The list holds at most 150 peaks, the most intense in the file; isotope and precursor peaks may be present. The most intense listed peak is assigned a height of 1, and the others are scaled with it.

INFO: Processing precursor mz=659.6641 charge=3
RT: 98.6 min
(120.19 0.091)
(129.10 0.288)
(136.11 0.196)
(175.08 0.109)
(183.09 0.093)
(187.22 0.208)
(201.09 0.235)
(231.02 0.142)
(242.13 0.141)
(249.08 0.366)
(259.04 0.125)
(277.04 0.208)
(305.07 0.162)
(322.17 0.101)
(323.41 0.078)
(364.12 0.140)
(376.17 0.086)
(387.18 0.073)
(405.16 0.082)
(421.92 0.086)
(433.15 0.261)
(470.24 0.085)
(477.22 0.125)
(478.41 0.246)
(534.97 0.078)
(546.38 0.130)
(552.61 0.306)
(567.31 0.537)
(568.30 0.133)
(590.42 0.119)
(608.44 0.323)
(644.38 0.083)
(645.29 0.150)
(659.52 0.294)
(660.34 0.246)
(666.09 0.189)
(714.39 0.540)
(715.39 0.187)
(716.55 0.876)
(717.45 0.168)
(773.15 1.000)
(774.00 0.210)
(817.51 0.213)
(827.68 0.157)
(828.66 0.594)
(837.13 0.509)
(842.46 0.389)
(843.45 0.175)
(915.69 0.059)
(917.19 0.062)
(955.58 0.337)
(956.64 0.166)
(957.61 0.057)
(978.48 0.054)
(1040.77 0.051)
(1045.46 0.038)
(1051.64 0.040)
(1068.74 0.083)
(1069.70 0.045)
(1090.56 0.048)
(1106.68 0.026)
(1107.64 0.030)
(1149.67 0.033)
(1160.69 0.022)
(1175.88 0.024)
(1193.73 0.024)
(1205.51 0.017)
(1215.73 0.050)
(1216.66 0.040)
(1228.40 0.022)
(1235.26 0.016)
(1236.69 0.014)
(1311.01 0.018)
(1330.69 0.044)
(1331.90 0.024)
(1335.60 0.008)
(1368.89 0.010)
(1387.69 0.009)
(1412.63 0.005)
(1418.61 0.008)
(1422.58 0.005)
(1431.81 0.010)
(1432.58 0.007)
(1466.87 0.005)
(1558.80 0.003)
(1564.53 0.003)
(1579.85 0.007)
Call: TDDSGLTEQSVAQVLQSAK
Estimated confidence: 90%
Modifications: none
Chemical formula: C81H137N23O34
Calculated mass: 1975.9698 Da
Error: +0.3 ppm
Organism: Mus musculus
Peaks accounted for:
129.10: y1-H2O
201.09: y2-NH3
305.07: y3
387.18: y7^2
433.15: y4
546.38: y5
567.31: b11^2
644.38: y12^2
645.29: y6
716.55: b14^2
773.15: b15^2
837.13: b16^2
1431.81: b14
1558.80: y15

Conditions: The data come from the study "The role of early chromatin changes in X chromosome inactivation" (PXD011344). The sample was obtained from Mus musculus. Nuclear extracts, anti-FLAG M2 magnetic bead IP, on-bead trypsin/LysC digestion, C18 StageTip desalting; nano-LC on 50 cm C18 column, 100 min gradient, Orbitrap Fusion with HCD fragmentation and ion trap MS2; label-free quantification. Recorded for this sample: strain: TX1072 female embryonic stem cell line or derived clone; material: embryonic stem cell nuclear extract; extract: anti-FLAG immunoprecipitation, on-bead digest. Cleavage enzyme: trypsin. Mass spectrometer: Orbitrap Fusion. Fragmentation method: HCD. The fragment scans are low resolution (about ±0.5 m/z).